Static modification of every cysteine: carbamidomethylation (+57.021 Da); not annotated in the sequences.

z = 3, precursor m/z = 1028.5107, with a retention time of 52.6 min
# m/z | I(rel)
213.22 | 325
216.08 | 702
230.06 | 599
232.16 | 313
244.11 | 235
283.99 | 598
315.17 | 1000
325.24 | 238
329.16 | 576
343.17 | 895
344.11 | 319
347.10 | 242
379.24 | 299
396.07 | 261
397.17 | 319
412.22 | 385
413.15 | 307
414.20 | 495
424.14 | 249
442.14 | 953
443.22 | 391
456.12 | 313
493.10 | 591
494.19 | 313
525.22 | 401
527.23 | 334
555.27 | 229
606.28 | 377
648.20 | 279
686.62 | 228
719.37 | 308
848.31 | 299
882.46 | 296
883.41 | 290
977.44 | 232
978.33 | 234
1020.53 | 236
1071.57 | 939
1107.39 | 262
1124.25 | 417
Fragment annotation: b3 at 230.06, y2 at 232.16, b4 at 343.17, y3 at 379.24, b5-H2O at 424.14, b5 at 442.14, b5+i at 443.22, y4 at 493.10, b6 at 555.27, y5 at 606.28, y6 at 719.37, y7 at 848.31, y8 at 977.44
Shortlist:
1. GGDIVLPSVKIENNPEGEEEEELINFGR: fairly high
Elemental formula: C133H211N35O49
Calculated monoisotopic mass: 3082.5095 Da
Explained intensity: 35%
Bond coverage: 11 of 27
Protein: Probable flavodoxin 2 (ykuP, O34589)
Location: 114-141
Species: Bacillus subtilis

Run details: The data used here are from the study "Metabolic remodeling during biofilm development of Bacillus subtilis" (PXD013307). The sample under study is from Bacillus subtilis subsp. subtilis NCIB 3610 = ATCC 6051 = DSM 10. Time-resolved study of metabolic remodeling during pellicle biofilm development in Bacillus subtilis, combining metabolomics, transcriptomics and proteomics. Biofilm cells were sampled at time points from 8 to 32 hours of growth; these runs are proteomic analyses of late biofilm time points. Sample details: strain: NCIB 3610; material: pellicle biofilm cells; time: 28 h. Protein digestion was performed with trypsin. The experiment used HCD for fragmentation. Expect fragment mass errors of up to 0.5 m/z.